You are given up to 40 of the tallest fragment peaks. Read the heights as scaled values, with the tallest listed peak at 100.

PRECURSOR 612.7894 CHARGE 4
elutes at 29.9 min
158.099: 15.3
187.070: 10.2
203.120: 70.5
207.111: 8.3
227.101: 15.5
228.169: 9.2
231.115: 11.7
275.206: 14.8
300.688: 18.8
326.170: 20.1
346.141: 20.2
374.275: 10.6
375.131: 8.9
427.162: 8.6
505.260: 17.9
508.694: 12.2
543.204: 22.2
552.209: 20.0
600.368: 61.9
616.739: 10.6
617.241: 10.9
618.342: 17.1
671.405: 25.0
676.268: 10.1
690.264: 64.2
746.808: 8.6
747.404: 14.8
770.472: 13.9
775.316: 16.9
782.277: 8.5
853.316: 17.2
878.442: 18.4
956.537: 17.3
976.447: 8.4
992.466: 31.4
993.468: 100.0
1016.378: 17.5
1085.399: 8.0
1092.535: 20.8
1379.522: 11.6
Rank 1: N(+0.98)GYHGDHAYSFEIGEVAPEVKK, probable
Modified residues: deamidation on N1
Mass error: -4.4 ppm
Matched intensity: 55%
Bonds covered: 12 of 21
Taxon: Flavobacterium johnsoniae
Observed mass: 2447.128 Da
Order taken from the database: N1-H7, F11-E12, P18-E19
Assigned peaks: 275.206 = y2, 374.275 = y3, 600.368 = y5, 300.688 = y5^2, 671.405 = y6, 770.472 = y7, 956.537 = y9, 782.277 = b7, 853.316 = b8, 427.162 = b8^2, 1016.378 = b9, 508.694 = b9^2, 552.209 = b10^2, 1379.522 = b12, 690.264 = b12^2, 746.808 = b13^2, 775.316 = b14^2, 1085.399 = b10-18, 543.204 = b10-18^2, 616.739 = b11-18^2, 187.070 = int. GE, 227.101 = int. PE, 228.169 = int. VK, 326.170 = int. PEV, 617.241 = b11-18^2+i

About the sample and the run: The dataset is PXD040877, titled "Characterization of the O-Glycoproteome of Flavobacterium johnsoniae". Species: Flavobacterium johnsoniae UW101. Protein digestion was performed with trypsin. The spectra were recorded on Orbitrap Fusion Lumos.